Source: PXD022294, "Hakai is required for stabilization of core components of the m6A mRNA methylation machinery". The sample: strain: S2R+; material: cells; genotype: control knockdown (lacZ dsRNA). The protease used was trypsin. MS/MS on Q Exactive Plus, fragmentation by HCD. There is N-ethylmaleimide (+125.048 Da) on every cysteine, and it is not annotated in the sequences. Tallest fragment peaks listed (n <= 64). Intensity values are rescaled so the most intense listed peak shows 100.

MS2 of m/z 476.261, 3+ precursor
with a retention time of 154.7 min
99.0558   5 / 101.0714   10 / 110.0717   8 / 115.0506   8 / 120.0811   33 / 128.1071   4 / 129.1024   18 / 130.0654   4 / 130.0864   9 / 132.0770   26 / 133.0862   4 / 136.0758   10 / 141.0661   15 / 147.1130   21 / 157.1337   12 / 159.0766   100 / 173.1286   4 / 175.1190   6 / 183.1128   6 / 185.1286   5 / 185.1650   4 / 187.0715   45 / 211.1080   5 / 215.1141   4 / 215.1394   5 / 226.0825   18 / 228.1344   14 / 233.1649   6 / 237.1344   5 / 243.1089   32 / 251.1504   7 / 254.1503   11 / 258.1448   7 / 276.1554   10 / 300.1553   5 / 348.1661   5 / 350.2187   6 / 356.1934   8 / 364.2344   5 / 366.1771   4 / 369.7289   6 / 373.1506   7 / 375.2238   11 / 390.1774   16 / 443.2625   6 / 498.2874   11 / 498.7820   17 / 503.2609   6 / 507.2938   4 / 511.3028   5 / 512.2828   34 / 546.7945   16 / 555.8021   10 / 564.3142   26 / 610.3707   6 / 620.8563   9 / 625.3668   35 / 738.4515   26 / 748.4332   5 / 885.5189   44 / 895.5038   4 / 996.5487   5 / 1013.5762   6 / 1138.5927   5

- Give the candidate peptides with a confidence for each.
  {"DAINQFIIHVEK": "confident"}

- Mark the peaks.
  m/z 159.0766: a(2)
m/z 187.0715: b(2)
m/z 885.5189: y(7)
m/z 625.3668: y(5)
m/z 512.2828: y(4)
m/z 120.0811: imm. F
m/z 243.1089: internal NQ
m/z 738.4515: y(6)
m/z 564.3142: y(9)++
m/z 147.1130: y(1)
m/z 129.1024: y(1)-H2O
m/z 498.7820: y(8)-NH3++
m/z 390.1774: internal NQF
m/z 228.1344: internal IN
m/z 157.1337: internal AI-CO
m/z 498.2874: y(8)-H2O++
m/z 375.2238: y(3)
m/z 555.8021: y(9)-NH3++
m/z 276.1554: y(2)
m/z 101.0714: imm. Q
m/z 620.8563: y(10)++
m/z 130.0864: y(1)-NH3
m/z 356.1934: internal INQ
m/z 110.0717: imm. H
m/z 258.1448: y(2)-H2O
m/z 251.1504: internal IH
m/z 1013.5762: y(8)
m/z 350.2187: internal IHV
m/z 503.2609: internal INQF
m/z 443.2625: y(7)++
m/z 369.7289: y(6)++
m/z 185.1286: internal AI
m/z 237.1344: internal HV
m/z 300.1553: b(3)
m/z 364.2344: internal IIH
m/z 996.5487: y(8)-NH3
m/z 511.3028: internal FIIH
m/z 348.1661: internal HVE-H2O
m/z 366.1771: internal HVE
m/z 507.2938: y(8)++
m/z 215.1141: internal NQ-CO

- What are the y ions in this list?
  y1, y2, y3, y4, y5, y6, y7, y8, y9 and y10.

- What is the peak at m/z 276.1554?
  The ion y(2) gives the peak at m/z 276.1554; it corresponds to the last 2 residues (EK), charge 1+.

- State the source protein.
  Trafficking protein particle complex subunit 11 (gry, Q8IRE3), residues 292 to 303; number of other genes with the same peptide: 1.

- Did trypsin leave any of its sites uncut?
  Missed cleavages: none.